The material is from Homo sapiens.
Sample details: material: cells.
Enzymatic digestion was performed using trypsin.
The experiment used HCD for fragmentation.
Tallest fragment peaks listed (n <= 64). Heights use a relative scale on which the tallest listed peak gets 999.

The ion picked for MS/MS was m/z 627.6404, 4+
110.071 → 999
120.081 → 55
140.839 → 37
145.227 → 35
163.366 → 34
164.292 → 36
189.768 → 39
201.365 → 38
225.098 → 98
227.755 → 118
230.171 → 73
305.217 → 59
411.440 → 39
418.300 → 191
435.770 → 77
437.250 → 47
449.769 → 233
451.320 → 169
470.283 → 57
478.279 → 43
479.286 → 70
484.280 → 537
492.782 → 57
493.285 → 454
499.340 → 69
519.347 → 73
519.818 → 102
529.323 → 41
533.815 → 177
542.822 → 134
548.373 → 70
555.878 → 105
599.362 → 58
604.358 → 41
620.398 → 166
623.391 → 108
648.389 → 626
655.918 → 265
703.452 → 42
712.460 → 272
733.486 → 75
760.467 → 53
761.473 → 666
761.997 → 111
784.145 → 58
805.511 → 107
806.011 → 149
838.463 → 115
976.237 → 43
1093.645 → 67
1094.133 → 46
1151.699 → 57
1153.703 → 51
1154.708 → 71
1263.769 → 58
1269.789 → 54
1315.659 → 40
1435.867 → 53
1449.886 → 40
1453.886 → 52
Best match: (tmtpro)-ITELHSVIAELNK(tmtpro)K(tmtpro), probability 99%
Molecular formula: C95[13C]21H198N22[15N]6O31
Error: +0.8 ppm
Bonds covered: 12 of 13
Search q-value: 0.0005
From protein: Colorectal mutant cancer protein (MCC, P23508)
Location: 82-95
Organism: Homo sapiens
Measured neutral mass: 2506.532 Da
Stretches of unproven order: N12-K13
Peak identities: 110.071 is immonium H, 225.098 is int. HS, 305.217 is tag ion, 418.300 is b1, 437.250 is int. LHSV, 449.769 is b5++, 451.320 is y1, 484.280 is b6-H2O++, 493.285 is b6++, 499.340 is y3++, 519.347 is b2, 533.815 is b7-H2O++, 542.822 is b7++, 555.878 is y4++, 599.362 is b8++, 620.398 is y5++, 648.389 is b3, 655.918 is y6++, 703.452 is y7-H2O++, 712.460 is y7++, 761.473 is b4, 761.997 is y8++, 805.511 is y9++, 806.011 is y9++ isotope